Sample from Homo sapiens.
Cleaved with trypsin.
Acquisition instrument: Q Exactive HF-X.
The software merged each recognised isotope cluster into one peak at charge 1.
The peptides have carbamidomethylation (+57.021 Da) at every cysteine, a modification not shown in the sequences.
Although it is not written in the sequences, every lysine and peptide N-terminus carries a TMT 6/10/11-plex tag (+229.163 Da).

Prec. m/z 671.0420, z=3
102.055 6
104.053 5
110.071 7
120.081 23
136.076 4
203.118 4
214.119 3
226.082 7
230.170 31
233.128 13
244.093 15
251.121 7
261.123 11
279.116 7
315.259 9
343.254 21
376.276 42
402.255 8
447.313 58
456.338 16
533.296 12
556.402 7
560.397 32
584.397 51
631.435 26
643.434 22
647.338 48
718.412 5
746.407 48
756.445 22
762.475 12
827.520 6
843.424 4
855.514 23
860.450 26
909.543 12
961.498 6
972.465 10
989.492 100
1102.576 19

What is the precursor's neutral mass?
2010.104 Da; that is (m/z − 1.00728) times 3.

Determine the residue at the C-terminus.
Lysine (K).

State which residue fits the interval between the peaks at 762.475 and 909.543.
Gap 147.068: phenylalanine (F), residue mass 147.068.

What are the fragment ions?
376.28,y1
447.31,y2
560.40,y3
631.44,y4
762.48,y5
909.54,y6
402.26,b2
533.30,b3
647.34,b4
746.41,b5
860.45,b6
989.49,b7
1102.58,b8
843.42,b6-NH3
972.47,b7-NH3
718.41,a5
961.50,a7
214.12,int(NV)
226.08,int(NE-H2O)
244.09,int(NE)
251.12,int(FM-CO)
279.12,int(FM)
102.06,imm. E
104.05,imm. M
120.08,imm. F
230.17,intact tag

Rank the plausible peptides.
TAMNVNEIFMAIAK
Match confidence: confident
Other candidates: none found

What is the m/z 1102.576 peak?
Ion b8 is the peak at m/z 1102.576: the first 8 residues (TAMNVNEI), charge 1+.

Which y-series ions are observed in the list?
y1, y2, y3, y4, y5 and y6.

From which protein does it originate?
Ras-related protein Rab-5C (RAB5C, P51148), residues 167 to 180.